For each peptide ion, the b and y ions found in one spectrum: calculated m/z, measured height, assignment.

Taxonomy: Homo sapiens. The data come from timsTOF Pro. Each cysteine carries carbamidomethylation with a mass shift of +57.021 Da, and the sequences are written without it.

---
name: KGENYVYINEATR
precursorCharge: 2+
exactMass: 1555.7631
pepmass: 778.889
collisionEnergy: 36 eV
masses: [276.167, 315.166, 347.204, 429.209, 476.246, 590.289, 592.273, 691.341, 703.373, 854.404, 866.437, 965.505, 967.488, 1128.568, 1210.574, 1371.654]
heights: [20, 48, 41, 63, 61, 68, 57, 65, 74, 32, 90, 100, 33, 22, 20, 9]
annotation: ["y2", "b3", "y3", "b4", "y4", "y5", "b5", "b6", "y6", "b7", "y7", "y8", "b8", "y9", "b10", "y11"]

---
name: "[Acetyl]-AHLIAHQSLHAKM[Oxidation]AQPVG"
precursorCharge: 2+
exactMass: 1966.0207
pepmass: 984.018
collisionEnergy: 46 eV
masses: [364.198, 400.219, 813.437, 817.424, 900.469, 1067.567, 1150.612, 1154.599]
heights: [24, 100, 9, 61, 27, 28, 8, 46]
annotation: ["b3", "y4", "b7", "y8", "b8", "y10", "b10", "y11"]

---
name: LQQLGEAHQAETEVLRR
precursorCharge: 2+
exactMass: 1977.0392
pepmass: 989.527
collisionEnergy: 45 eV
masses: [543.373, 669.357, 773.463, 877.453, 1101.601, 1238.660]
heights: [59, 100, 29, 34, 51, 24]
annotation: ["y4", "b6", "y6", "b8", "y9", "y10"]

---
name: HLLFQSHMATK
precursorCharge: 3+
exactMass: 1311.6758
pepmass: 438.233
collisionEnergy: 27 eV
masses: [248.160, 251.150, 319.198, 364.234, 432.230, 450.238, 511.303, 531.774, 533.269, 587.297, 588.316, 639.361, 674.329, 726.393, 802.388, 863.452, 949.456, 1062.540]
heights: [33, 35, 100, 56, 86, 53, 49, 46, 50, 57, 52, 96, 47, 30, 44, 9, 34, 36]
annotation: ["y2", "b2", "y3", "b3", "b7^2", "y4", "b4", "y9^2", "b9^2", "y5", "y10^2", "b5", "y6", "b6", "y7", "b7", "y8", "y9"]

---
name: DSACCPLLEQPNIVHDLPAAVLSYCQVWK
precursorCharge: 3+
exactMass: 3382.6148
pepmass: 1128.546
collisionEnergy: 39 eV
masses: [274.103, 333.192, 432.261, 434.134, 560.319, 594.165, 711.366, 720.350, 804.302, 883.413, 893.951, 917.386, 925.414, 943.485, 970.445, 981.956, 1030.482, 1046.428, 1066.001, 1083.529, 1101.520, 1105.575, 1151.054, 1169.604, 1182.598, 1207.596, 1234.126, 1290.668, 1395.736, 1421.725, 1475.751, 1476.688]
heights: [84, 59, 82, 78, 30, 73, 93, 89, 56, 47, 66, 64, 97, 75, 66, 58, 62, 82, 38, 34, 56, 45, 92, 69, 44, 34, 96, 55, 100, 30, 53, 32]
annotation: ["b3", "y2", "y3", "b4", "y4", "b5", "y12^2", "y5", "b7", "y6", "y15^2", "b8", "b16^2", "y16^2", "y7", "b17^2", "b18^2", "b9", "b19^2", "y8", "b20^2", "y19^2", "b21^2", "y20^2", "y9", "b22^2", "y21^2", "y22^2", "y24^2", "y12", "y25^2", "b26^2"]

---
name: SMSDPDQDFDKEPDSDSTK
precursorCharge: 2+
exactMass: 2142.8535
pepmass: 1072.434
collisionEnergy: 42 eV
masses: [421.139, 537.251, 749.331, 878.374, 1006.469, 1023.372]
heights: [73, 91, 100, 56, 22, 78]
annotation: ["b4", "y5", "y7", "y8", "y9", "b9"]

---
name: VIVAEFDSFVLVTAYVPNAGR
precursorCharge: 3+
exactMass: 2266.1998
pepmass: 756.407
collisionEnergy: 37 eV
masses: [213.160, 312.228, 383.265, 474.749, 512.308, 514.273, 613.342, 747.409, 774.403, 776.405, 847.442, 861.435, 948.490, 1008.504, 1047.558, 1107.572, 1160.642, 1220.656, 1259.711]
heights: [41, 74, 25, 50, 34, 100, 46, 27, 44, 37, 33, 7, 44, 21, 41, 9, 9, 19, 31]
annotation: ["b2", "b3", "b4", "y9^2", "b5", "y5", "y6", "y14^2", "b7", "y7", "y8", "b8", "y9", "b9", "y10", "b10", "y11", "b11", "y12"]

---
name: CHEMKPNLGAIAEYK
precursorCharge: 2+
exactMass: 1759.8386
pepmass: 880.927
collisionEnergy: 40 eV
masses: [298.097, 310.176, 427.139, 439.219, 510.256, 558.180, 623.340, 686.275, 751.398, 897.371, 1010.455, 1075.578, 1138.513, 1203.673, 1251.597, 1322.634]
heights: [100, 83, 98, 31, 53, 71, 55, 33, 25, 13, 29, 30, 14, 36, 44, 31]
annotation: ["b2", "y2", "b3", "y3", "y4", "b4", "y5", "b5", "y7", "b7", "b8", "y10", "b10", "y11", "b11", "b12"]

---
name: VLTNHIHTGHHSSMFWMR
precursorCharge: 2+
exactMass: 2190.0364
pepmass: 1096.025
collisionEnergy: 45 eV
masses: [306.159, 492.239, 565.309, 678.393, 770.348, 815.452, 857.380, 916.500, 944.412, 973.521, 1081.471, 1247.639, 1513.658]
heights: [43, 20, 87, 42, 40, 50, 70, 43, 17, 100, 45, 18, 18]
annotation: ["y2", "y3", "b5", "b6", "y5", "b7", "y6", "b8", "y7", "b9", "y8", "b11", "y12"]